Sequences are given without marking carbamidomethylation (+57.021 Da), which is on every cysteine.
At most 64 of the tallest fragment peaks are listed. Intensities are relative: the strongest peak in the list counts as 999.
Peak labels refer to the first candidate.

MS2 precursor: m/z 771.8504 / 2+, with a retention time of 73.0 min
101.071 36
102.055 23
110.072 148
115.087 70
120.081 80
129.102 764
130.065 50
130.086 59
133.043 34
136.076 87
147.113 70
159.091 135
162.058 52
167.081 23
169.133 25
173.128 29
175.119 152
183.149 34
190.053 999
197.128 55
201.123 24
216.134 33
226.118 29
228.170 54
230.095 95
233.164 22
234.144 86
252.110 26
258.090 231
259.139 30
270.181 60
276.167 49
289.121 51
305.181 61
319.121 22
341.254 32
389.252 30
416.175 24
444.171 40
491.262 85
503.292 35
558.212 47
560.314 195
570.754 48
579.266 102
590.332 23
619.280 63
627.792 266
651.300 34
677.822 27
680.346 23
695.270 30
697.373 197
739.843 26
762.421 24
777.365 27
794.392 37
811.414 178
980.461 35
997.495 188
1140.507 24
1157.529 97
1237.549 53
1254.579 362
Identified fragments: 175.119 = y1 | 276.167 = y2 | 389.252 = y3 | 503.292 = y4 | 560.314 = y5 | 697.373 = y6 | 811.414 = y7 | 997.495 = y8 | 1157.529 = y9 | 579.266 = y9^2 | 1254.579 = y10 | 627.792 = y10^2 | 190.053 = b1 | 289.121 = b2 | 259.139 = y2-NH3 | 680.346 = y6-NH3 | 794.392 = y7-NH3 | 980.461 = y8-NH3 | 1140.507 = y9-NH3 | 570.754 = y9-NH3^2 | 1237.549 = y10-NH3 | 619.280 = y10-NH3^2 | 162.058 = a1 | 169.133 = internal VP-CO | 197.128 = internal VP | 230.095 = internal PC-CO | 252.110 = internal NH | 258.090 = internal PC | 444.171 = internal PCW | 558.212 = internal PCWN | 695.270 = internal PCWNH | 110.072 = imm H | 133.043 = imm C(cam) | 159.091 = imm W
Best candidate: [Acetyl]-M[Oxidation]VPCWNHGNITR, 99%
Elemental formula: C65H99N21O19S2
Calculated monoisotopic mass: 1541.6868 Da
Mass error: -0.3 ppm
Intensity explained: 67%
Source protein: Phosphatidylinositol 3,4,5-trisphosphate 5-phosphatase 1 (INPP5D, Q92835)
Location: 1-12
Protein's organism: Homo sapiens
Precursor neutral mass: 1541.686 Da
Residues the ladder does not order: none

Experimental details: The sample under study is from Homo sapiens. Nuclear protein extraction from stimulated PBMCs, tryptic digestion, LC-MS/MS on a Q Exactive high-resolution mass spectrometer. Experimental condition: material: peripheral blood mononuclear cells; treatment: inflammatory stimulation; extract: nuclear proteins; method: Q Exactive LC-MS/MS. The digesting enzyme was trypsin. For these spectra the fragmentation method was HCD.